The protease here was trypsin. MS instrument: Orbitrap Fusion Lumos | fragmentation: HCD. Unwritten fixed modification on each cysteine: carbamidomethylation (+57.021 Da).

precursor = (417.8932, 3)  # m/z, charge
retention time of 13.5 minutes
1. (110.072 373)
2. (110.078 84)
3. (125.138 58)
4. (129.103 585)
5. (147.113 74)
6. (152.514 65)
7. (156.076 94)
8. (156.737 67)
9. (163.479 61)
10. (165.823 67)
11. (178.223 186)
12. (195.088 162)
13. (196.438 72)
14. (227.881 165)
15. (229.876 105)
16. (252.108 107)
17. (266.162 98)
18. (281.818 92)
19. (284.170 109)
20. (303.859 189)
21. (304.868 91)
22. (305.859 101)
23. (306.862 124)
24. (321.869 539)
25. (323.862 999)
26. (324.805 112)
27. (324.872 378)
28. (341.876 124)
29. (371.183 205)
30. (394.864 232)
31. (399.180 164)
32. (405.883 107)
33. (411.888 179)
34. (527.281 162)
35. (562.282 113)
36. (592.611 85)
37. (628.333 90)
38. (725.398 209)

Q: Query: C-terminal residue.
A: That is lysine (K).

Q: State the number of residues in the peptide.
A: Residues: 11.

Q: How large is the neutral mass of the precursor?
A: In daltons, 1250.658, from (m/z − 1.00728) × 3.

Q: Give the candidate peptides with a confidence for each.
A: HGGFKPTDKHK
P(correct): 0.99
Other contenders: nothing close

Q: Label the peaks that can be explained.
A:
immonium H	110.072
y1-H2O	129.103
y1	147.113
b2	195.088
b3	252.108
y2-H2O	266.162
y2	284.170
a4	371.183
b4	399.180
precursor-H2O+++	411.888
b5	527.281
y5	628.333
y6	725.398